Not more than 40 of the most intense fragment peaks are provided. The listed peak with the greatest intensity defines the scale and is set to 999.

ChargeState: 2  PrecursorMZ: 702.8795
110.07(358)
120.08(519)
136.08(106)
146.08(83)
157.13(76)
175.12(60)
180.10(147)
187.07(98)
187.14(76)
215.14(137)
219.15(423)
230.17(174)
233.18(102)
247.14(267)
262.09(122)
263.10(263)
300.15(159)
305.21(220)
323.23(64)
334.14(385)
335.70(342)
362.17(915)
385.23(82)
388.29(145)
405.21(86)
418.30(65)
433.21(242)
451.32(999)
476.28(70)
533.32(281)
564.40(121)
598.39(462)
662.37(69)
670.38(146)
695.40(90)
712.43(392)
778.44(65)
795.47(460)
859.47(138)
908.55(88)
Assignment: VFDAIM(ox)NFK(tmtpro), 0.99
Modified residues: oxidation on M6 and a TMTpro tag on K9
Calculated mass: 1403.7444 Da
Precursor error: +0.1 ppm
Matched intensity: 70%
Bonds covered: 7 of 8
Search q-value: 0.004
From protein: Elongation factor 2 (EEF2, P13639)
Residues: 300-308
Precursor neutral mass: 1403.744 Da
Annotated peaks:
451.32 y1
362.17 b3
120.08 Imm-F
598.39 y2
795.47 y4-CH4SO
219.15 a2
712.43 y3
334.14 FDA internal
247.14 b2
263.10 FD internal
433.21 b4
305.21 intact tag
300.15 DAI internal
859.47 y4
262.09 M(ox)N internal
187.07 DA internal
695.40 y3-NH3
908.55 y5-CH4SO
405.21 a4

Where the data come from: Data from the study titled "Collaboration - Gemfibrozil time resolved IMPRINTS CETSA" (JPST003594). The biological material was derived from Homo sapiens. Conditions of this sample: strain: PC3; fraction: 17. Proteolytic enzyme: trypsin. How were the spectra acquired? On Q Exactive, using HCD.